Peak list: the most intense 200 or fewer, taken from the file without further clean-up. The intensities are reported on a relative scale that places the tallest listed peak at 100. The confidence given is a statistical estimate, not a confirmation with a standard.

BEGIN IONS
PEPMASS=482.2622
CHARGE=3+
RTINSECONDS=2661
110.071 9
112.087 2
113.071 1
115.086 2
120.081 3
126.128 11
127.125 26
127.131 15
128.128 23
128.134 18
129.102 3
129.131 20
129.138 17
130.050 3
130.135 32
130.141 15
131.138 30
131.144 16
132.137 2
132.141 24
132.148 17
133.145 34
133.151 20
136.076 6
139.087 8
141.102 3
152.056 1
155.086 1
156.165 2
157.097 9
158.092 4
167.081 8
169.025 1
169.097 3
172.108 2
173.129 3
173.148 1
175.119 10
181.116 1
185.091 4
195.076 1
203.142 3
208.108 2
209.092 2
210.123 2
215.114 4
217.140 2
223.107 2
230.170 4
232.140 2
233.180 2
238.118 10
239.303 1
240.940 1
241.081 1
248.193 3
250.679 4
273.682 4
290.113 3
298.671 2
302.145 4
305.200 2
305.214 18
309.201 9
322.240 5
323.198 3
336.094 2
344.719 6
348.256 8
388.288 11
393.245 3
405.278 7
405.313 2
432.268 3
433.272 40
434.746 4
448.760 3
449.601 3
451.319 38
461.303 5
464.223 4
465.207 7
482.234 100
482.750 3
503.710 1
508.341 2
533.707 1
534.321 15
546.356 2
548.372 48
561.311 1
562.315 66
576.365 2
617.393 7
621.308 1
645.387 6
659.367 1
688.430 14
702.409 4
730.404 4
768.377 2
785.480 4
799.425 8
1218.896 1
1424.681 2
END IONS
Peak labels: y1 +K[+304.2071] = 451.319, y2 +P = 548.372, b1 +[+304.2071]-Q = 433.272, b2 +E = 562.315, b3 +P = 659.367, b4 +A = 730.404, y3-H3PO4 = 617.393, y3-H3PO4++ = 309.201, y4-H3PO4 = 688.430, y4-H3PO4++ = 344.719, y5-H3PO4 = 785.480, y5-H3PO4++ = 393.245, b5-H3PO4 = 799.425, a1 = 405.278, a2 = 534.321, a4 = 702.409, precursor-H3PO4+++ = 449.601, internal-PA-CO = 141.102, internal-PA = 169.097, internal-PAS[+79.9663] = 336.094, intact tag = 305.214, tag reporter = 126.128, tag reporter = 127.125, tag reporter = 127.131, tag reporter = 128.128, tag reporter = 128.134, tag reporter = 129.131, tag reporter = 129.138, tag reporter = 130.135, tag reporter = 130.141, tag reporter = 131.138, tag reporter = 131.144, tag reporter = 132.137, tag reporter = 132.141, tag reporter = 132.148, tag reporter = 133.145, tag reporter = 133.151
Interpretation: [+304.2071]-QEPAS[+79.9663]PK[+304.2071] [99%]
Calculated mass: 1443.7620 Da; Error: +1.9 ppm; Explained intensity: 65%; Bonds covered: 6 of 6; Protein match: Nuclear receptor coactivator 2 (Ncoa2, Q9WUI9); Position in protein: 732-738; Taxon: Rattus norvegicus; Residues whose order the peaks leave open: none

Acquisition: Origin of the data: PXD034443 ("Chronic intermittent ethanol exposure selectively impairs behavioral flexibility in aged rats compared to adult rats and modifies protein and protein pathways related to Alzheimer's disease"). Sample from Rattus norvegicus. Sample details: material: hippocampus; time: aged (70 weeks old at start); extract: phosphopeptide enrichment; tmt mix: ethanol gavage and water gavage rats; fraction: 4. Protein cleavage by trypsin. The experiment used Q Exactive HF as its mass spectrometer.